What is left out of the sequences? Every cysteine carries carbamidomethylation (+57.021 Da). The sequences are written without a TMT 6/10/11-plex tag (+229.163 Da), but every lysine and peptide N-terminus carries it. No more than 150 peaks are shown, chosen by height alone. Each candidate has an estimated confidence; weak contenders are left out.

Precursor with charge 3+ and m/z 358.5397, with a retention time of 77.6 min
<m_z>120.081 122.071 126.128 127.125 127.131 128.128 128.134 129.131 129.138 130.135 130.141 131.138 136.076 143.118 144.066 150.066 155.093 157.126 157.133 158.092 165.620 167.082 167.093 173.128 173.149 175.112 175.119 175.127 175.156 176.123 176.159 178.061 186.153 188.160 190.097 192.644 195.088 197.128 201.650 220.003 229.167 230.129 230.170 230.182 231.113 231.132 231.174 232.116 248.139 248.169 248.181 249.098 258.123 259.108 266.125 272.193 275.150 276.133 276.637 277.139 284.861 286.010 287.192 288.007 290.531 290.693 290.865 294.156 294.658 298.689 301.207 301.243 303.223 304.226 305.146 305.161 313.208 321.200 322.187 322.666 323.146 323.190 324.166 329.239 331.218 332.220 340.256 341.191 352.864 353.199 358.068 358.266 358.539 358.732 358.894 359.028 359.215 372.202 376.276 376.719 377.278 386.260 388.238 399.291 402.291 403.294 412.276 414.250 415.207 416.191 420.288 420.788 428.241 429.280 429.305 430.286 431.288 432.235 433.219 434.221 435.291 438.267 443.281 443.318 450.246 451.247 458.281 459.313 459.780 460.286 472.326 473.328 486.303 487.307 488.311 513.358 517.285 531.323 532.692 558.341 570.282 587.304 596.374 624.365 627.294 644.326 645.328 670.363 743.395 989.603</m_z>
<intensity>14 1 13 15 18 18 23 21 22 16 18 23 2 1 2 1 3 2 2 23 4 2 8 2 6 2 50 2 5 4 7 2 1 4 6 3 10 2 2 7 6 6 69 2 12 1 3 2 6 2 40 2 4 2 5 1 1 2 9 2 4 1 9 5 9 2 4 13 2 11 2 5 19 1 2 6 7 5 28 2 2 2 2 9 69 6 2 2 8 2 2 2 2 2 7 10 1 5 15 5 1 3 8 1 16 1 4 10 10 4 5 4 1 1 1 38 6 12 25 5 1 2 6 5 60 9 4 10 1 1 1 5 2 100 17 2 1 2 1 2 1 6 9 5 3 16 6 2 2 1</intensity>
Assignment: TVGHQFR (99%)
Modifications: only the fixed ones
Formula: C45[13C]4H77N14[15N]O12
Calculated mass: 1072.5981 Da
Error: -0.7 ppm
Bond coverage: 6 of 6
Neutral mass: 1072.597 Da
Order taken from the database: none
Fragment assignments: 487.307 -> b3, 331.218 -> b1, 230.170 -> tag ion, 450.246 -> y3, 175.119 -> y1, 430.286 -> b2, 322.187 -> y2, 433.219 -> y3-NH3, 128.134 -> reporter, 158.092 -> y1-NH3, 131.138 -> reporter, 129.138 -> reporter, 129.131 -> reporter, 303.223 -> a1, 130.141 -> reporter, 128.128 -> reporter, 127.131 -> reporter, 488.311 -> b3 M+1, 130.135 -> reporter, 644.326 -> y5, 402.291 -> a2, 127.125 -> reporter, 120.081 -> immonium F, 294.156 -> y4²⁺, 126.128 -> reporter, 432.235 -> y3-H2O, 459.313 -> a3, 195.088 -> int. GH, 451.247 -> y3 M+1, 596.374 -> a4, 167.093 -> int. GH-CO, 352.864 -> p-NH3³⁺, 645.328 -> y5 M+1, 332.220 -> b1 M+1, 587.304 -> y4, 248.139 -> int. QF-CO, 431.288 -> b2 M+1, 305.161 -> y2-NH3, 266.125 -> int. HQ, 376.719 -> b5²⁺, 434.221 -> y3-NH3 M+1, 372.202 -> y6²⁺, 624.365 -> b4, 412.276 -> b2-H2O, 176.123 -> y1 M+1, 627.294 -> y5-NH3, 322.666 -> y5²⁺, 294.658 -> y4²⁺ M+1, 276.133 -> int. QF, 743.395 -> y6, 323.190 -> y2 M+1, 353.199 -> p-NH3³⁺ M+1, 358.539 -> p³⁺, 323.146 -> int. GHQ, 570.282 -> y4-NH3, 403.294 -> a2 M+1, 304.226 -> a1 M+1

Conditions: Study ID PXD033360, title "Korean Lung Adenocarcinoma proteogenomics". Material from Homo sapiens was analysed. Sample details: material: lung tissue; clinical group: never-smoker lung adenocarcinoma without EGFR or ALK alteration; extract: tryptic peptides, high-pH reversed-phase fraction, global proteome; fraction: 18. The protease here was trypsin. How were the spectra acquired? On Q Exactive, using HCD.